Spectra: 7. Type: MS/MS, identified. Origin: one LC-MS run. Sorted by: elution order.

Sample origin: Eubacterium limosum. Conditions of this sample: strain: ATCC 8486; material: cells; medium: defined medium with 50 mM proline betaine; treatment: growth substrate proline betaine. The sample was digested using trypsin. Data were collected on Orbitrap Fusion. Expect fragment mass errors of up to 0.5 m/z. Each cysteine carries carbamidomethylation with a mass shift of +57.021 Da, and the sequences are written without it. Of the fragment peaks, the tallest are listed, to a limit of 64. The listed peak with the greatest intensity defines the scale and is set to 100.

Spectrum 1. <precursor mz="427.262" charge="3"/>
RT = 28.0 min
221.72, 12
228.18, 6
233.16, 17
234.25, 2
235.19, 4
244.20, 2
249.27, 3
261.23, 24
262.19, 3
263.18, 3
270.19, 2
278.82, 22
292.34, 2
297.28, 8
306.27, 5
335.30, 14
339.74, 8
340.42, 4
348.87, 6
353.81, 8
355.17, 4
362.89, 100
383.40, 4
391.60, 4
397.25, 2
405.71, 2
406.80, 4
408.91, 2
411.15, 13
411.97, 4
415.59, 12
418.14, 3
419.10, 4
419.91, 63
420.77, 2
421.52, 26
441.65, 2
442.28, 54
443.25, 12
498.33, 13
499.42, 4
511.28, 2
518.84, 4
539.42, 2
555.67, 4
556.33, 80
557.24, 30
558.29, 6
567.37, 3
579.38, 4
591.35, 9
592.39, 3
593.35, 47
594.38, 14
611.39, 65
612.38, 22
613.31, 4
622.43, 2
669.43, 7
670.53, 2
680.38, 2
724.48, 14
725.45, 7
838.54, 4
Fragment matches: 362.89 [b6++]; 556.33 [y5]; 611.39 [b5]; 419.91 [b7++]; 442.28 [y4]; 593.35 [b5-H2O]; 557.24 [y5 M+1]; 421.52 [p-H2O+++]; 612.38 [b5 M+1]; 278.82 [y5++]; 335.30 [y6++]; 594.38 [b5-H2O M+1]; 724.48 [b6]; 498.33 [b4]; 443.25 [y4 M+1]; 221.72 [y4++]; 353.81 [b6-H2O++]; 669.43 [y6]; 725.45 [b6 M+1]; 306.27 [b5++]; 838.54 [b7]; 499.42 [b4 M+1]; 518.84 [b9++]; 567.37 [b10++]; 244.20 [y2]; 270.19 [b2]; 670.53 [y6 M+1]
Interpretation: RLIDILNPTPK (prob. 99%)
Bond coverage: 7 of 10
Protein's organism: Eubacterium limosum
Order not fixed by the main ion series: R1-L2, I3-D4, P8-T9

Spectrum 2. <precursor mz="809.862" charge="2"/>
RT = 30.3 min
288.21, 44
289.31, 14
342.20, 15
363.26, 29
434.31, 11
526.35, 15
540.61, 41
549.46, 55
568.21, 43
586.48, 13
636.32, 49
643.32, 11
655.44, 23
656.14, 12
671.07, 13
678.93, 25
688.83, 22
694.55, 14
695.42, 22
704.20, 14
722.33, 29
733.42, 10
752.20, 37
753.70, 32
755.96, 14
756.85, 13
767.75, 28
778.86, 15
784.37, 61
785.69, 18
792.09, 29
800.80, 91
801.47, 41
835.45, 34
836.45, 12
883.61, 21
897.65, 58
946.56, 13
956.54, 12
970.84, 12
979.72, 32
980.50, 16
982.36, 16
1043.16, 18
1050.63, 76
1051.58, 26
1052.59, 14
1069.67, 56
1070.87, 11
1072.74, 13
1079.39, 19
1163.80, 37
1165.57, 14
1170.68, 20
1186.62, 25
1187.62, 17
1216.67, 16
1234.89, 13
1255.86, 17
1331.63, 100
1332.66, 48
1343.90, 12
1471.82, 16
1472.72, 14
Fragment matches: 1331.63 [b11]; 800.80 [p-H2O++]; 784.37 [y6]; 897.65 [y7]; 1332.66 [b11 M+1]; 288.21 [y2]; 540.61 [y4]; 835.45 [b7]; 722.33 [b6]; 678.93 [y11++]; 655.44 [y5]; 1170.68 [y9]; 1079.39 [b9]; 1216.67 [b10]; 704.20 [b6-H2O]; 946.56 [b8-H2O]; 836.45 [b7 M+1]; 643.32 [y10++]
Interpretation: DFADCLIEDHDIR (prob. 99%)
Bond coverage: 9 of 12
Protein's organism: Eubacterium limosum
Order not fixed by the main ion series: D1-F2, C5-L6, I12-R13

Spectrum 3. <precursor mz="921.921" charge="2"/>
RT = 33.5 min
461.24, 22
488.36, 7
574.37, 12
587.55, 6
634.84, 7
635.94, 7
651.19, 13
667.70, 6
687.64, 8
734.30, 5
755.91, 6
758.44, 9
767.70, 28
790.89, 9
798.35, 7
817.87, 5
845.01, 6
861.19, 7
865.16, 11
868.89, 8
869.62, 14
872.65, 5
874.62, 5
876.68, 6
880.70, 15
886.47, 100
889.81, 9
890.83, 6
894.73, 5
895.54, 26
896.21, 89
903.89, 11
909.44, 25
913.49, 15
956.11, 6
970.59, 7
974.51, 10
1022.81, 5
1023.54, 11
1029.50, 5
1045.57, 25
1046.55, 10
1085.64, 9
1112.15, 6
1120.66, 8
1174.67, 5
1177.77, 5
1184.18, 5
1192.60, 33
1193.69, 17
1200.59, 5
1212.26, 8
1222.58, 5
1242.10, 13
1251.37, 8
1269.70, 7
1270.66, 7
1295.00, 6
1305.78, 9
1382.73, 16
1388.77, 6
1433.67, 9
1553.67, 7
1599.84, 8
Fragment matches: 1192.60 [y11]; 1045.57 [y10]; 461.24 [y4]; 1193.69 [y11 M+1]; 1382.73 [b13]; 651.19 [b6]; 574.37 [y5]; 974.51 [y9]; 1046.55 [y10 M+1]; 1305.78 [y12]; 790.89 [y15++]; 758.44 [y7]; 1433.67 [y14]; 1269.70 [b12]; 798.35 [b7]; 1270.66 [b12 M+1]; 1553.67 [b15]; 1174.67 [y11-H2O]
Interpretation: DM[Oxidation]M[Oxidation]GAIFATDALLGNDR (prob. 99%)
Bond coverage: 10 of 16
Protein's organism: Eubacterium limosum
Order not fixed by the main ion series: D1-M2, G4-A5, T9-D10, A11-L12, G14-N15, D16-R17

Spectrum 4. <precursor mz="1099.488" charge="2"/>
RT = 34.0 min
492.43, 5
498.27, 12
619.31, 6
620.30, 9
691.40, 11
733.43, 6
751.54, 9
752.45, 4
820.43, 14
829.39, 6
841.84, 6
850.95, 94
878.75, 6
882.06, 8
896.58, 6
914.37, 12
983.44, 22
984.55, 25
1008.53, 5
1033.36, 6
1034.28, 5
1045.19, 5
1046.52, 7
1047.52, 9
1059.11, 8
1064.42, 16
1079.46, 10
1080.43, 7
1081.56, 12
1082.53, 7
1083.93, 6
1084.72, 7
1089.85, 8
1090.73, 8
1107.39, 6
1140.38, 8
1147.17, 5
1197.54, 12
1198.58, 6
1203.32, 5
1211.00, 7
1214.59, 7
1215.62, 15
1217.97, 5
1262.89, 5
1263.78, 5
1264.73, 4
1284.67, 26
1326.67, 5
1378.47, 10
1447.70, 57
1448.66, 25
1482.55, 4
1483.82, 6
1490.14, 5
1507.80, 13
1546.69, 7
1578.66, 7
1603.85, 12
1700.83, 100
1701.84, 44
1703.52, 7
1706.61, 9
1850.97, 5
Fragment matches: 1700.83 [y15]; 850.95 [y15++]; 1447.70 [y12]; 1701.84 [y15 M+1]; 1284.67 [y11]; 984.55 [y18++]; 1448.66 [y12 M+1]; 983.44 [y8]; 1215.62 [b12]; 820.43 [y7]; 1507.80 [b14]; 1197.54 [y10]; 914.37 [b9]; 498.27 [b5]; 1603.85 [y14]; 691.40 [y6]; 751.54 [b8]; 620.30 [y5]; 1090.73 [p-H2O++]; 1578.66 [b15]; 1082.53 [y9]; 1546.69 [y13]; 733.43 [b8-H2O]; 1198.58 [y10 M+1]; 896.58 [b9-H2O]; 492.43 [y4]; 752.45 [b8 M+1]
Interpretation: DDGPLPGVYSDVYEAQDAMR (prob. 99%)
Bond coverage: 13 of 19
Order not fixed by the main ion series: G3-L5, D17-R20

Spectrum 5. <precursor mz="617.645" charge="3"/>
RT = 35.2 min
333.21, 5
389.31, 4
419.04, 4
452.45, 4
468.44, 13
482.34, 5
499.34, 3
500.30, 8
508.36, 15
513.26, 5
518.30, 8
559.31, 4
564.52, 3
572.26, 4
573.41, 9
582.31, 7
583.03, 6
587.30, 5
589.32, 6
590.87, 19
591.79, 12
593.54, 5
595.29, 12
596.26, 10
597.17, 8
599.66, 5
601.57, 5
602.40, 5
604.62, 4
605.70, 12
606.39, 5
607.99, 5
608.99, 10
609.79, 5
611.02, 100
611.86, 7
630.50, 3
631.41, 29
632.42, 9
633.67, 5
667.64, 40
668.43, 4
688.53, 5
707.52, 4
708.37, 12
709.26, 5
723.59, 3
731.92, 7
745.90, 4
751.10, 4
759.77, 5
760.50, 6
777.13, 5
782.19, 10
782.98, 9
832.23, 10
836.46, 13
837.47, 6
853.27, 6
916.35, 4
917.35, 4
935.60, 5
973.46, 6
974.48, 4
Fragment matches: 611.02 [y11++]; 667.64 [y12++]; 631.41 [b6]; 508.36 [b10++]; 836.46 [y7]; 468.44 [y8++]; 708.37 [y6]; 832.23 [y15++]; 573.41 [y10-H2O++]; 632.42 [b6 M+1]; 518.30 [b5]; 731.92 [y13++]; 837.47 [y7 M+1]; 688.53 [b7]; 709.26 [y6 M+1]; 935.60 [y8]; 333.21 [y3]; 916.35 [b9]; 389.31 [b4]
Interpretation: STVTEIGPMVQDFIGEK (prob. 99%)
Bond coverage: 9 of 16
Protein's organism: Eubacterium limosum
Order not fixed by the main ion series: S1-T2, V3-T4, P8-M9, D12-I14, G15-K17

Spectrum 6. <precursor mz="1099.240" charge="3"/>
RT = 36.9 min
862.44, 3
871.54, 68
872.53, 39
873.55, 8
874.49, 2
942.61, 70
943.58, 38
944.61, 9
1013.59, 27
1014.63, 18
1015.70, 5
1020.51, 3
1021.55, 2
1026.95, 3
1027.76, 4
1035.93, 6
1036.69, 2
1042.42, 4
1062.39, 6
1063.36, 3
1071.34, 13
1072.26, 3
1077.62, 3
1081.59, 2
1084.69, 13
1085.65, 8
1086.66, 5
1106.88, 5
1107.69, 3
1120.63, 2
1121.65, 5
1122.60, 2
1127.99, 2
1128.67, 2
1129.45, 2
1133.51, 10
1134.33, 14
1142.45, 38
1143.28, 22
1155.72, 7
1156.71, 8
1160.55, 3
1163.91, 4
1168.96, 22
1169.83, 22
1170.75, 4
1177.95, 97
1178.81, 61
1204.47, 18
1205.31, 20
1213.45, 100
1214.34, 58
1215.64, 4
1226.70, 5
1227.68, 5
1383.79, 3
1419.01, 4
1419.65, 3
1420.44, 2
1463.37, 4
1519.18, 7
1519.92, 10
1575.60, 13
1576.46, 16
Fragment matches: 1213.45 [b24++]; 1177.95 [b23++]; 942.61 [y9]; 871.54 [y8]; 872.53 [y8 M+1]; 943.58 [y9 M+1]; 1142.45 [b22++]; 1013.59 [y10]; 1014.63 [y10 M+1]; 1071.34 [b20++]; 1575.60 [b31++ or y31-H2O++]; 1084.69 [y11]; 1155.72 [y12]; 1226.70 [y13]; 1227.68 [y13 M+1]
Interpretation: QAVLPDADKFETVENIEAVAAAAAPNEASIIK (prob. 90%)
Bond coverage: 6 of 31
Protein's organism: Eubacterium limosum
Order not fixed by the main ion series: Q1-V19, P25-K32

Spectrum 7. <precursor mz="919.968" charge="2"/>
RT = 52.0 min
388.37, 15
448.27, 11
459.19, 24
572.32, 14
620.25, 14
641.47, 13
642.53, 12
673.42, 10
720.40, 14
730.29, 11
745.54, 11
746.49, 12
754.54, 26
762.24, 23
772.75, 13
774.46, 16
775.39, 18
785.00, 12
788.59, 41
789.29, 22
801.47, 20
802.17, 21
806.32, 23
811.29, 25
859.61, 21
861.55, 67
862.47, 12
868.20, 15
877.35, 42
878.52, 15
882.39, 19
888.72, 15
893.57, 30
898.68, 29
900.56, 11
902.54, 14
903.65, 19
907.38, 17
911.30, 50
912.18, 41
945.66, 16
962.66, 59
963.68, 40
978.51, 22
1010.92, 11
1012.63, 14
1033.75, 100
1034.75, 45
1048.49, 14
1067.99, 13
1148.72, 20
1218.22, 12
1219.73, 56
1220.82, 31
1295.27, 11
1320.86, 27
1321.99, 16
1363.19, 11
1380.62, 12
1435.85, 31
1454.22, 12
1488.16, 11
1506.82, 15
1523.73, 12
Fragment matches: 1033.75 [y11]; 861.55 [y9]; 962.66 [y10]; 1219.73 [y12]; 911.30 [p-H2O++]; 1034.75 [y11 M+1]; 877.35 [b9]; 788.59 [b8-H2O]; 963.68 [y10 M+1]; 1435.85 [y14]; 1220.82 [y12 M+1]; 1320.86 [y13]; 811.29 [y17++]; 459.19 [y5]; 806.32 [b8]; 978.51 [b10]; 1148.72 [b12-H2O]; 774.46 [y8]; 1321.99 [y13 M+1]; 945.66 [y10-NH3]; 878.52 [b9 M+1]; 388.37 [y4]; 1506.82 [y15]; 620.25 [b7]; 572.32 [y6]; 1380.62 [b14]; 862.47 [y9 M+1]; 673.42 [y7]
Interpretation: AFGGADTWATSTTIAAAVK (prob. 99%)
Bond coverage: 13 of 18
Order not fixed by the main ion series: A1-F2, A16-K19